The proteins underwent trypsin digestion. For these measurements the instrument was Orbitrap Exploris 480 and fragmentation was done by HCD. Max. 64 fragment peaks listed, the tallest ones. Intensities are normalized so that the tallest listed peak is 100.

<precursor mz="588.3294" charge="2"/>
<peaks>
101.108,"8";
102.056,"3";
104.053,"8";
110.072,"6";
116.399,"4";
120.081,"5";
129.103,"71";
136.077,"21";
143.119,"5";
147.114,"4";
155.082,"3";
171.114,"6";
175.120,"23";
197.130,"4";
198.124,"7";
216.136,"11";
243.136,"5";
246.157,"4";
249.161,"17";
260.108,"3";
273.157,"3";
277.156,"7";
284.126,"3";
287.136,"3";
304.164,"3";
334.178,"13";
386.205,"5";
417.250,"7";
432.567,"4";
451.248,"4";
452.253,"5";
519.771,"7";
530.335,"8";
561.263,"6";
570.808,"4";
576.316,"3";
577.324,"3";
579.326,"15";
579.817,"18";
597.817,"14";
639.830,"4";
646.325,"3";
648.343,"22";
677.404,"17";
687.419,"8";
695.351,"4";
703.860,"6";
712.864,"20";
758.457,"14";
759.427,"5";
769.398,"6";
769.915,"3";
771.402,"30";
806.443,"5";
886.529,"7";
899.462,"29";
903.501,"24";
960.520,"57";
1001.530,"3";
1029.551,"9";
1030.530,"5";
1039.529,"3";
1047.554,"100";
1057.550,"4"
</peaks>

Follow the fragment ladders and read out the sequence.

Precursor record: m/z 588.3294 | charge 2+ | neutral mass 1174.644 Da.

y ions, from the C-terminus, starting at water plus a proton (19.018):
y1 175.120: +156.102 = R
y2 304.164: +129.044 = E
y3 417.250: +113.086 = L/I
y4 530.335: +113.085 = L/I
y5 677.404: +147.069 = F
y6 806.443: +129.039 = E
y7 903.501: +97.058 = P
y8 960.520: +57.019 = G
y9 1047.554: +87.034 = S
What remains between the final y ion and the whole peptide (MH+)? 128.10 = K

b series, reading in from the N-terminus, initial value a proton (1.007):
b2 216.136: +215.129 = a gap that could be K + S
b3 273.157: +57.021 = G
b? 646.325: +373.168 = an open gap
b? 1001.530: +355.205 = an open gap
From the end of the b ladder to the whole peptide (MH+, less water): 156.11 = R

KSGPEFILER matches; calculated mass 1174.635 Da. The steps do not tell L from I, so the letters chosen there are not shown by the ladders.

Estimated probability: 0.99
Annotation: a1 at 101.11; imm(E) at 102.06; imm(F) at 120.08; int. GP at 155.08; y1 at 175.12; b2-18 at 198.12; b2 at 216.14; int. LE at 243.14; b3 at 273.16; int. GPE at 284.13; y2-17 at 287.14; y2 at 304.16; y3 at 417.25; y7^2 at 452.25; y4 at 530.34; precursor-18^2 at 579.33; precursor-17^2 at 579.82; b6 at 646.33; y5 at 677.40; y6 at 806.44; y7 at 903.50; y8 at 960.52; b9 at 1001.53; y9-18 at 1029.55; y9-17 at 1030.53; y9 at 1047.55
Further peaks fit a co-eluting peptide: YLGAPLGEEAR/2 at m/z 588.31, with y2 at 246.16; b2 at 277.16; b3 at 334.18; y5 at 561.26; y7 at 771.40; y9 at 899.46